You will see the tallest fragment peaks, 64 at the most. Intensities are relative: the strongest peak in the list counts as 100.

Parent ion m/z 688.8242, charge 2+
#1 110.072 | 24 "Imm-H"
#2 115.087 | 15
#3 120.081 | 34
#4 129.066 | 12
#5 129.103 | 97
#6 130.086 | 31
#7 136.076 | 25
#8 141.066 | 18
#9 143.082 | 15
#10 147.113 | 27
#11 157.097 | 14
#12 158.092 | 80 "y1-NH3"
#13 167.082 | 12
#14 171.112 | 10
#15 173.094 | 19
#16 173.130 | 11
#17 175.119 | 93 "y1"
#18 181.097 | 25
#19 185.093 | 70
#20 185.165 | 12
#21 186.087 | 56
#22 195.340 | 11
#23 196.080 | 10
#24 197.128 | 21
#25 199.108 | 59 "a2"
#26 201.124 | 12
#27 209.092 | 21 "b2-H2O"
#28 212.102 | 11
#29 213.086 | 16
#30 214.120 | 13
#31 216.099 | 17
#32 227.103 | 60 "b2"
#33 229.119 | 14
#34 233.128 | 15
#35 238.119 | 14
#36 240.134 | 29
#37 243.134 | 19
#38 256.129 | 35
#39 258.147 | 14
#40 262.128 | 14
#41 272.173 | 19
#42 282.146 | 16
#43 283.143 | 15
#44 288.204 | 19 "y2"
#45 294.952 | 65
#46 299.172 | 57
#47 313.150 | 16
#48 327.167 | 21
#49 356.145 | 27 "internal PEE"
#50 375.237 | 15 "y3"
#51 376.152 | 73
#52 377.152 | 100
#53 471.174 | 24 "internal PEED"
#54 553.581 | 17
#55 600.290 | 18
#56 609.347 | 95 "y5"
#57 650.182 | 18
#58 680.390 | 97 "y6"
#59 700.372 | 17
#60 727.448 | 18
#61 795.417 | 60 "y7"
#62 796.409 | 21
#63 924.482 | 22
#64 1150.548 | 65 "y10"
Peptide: Q(deam)PPEEDAPHSLR (confidence 95%)
PTMs: deamidation on Q1; Molecular formula: C58H89N17O22; Calculated mass: 1375.6368 Da; Precursor error: -2.1 ppm; Bonds covered: 7 of 11; Taxon: Homo sapiens; Observed mass: 1375.634 Da; Residues whose order the peaks leave open: Q1-P2, P3-E5, P8-H9

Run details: The sample comes from Homo sapiens. Which fragmentation method? HCD.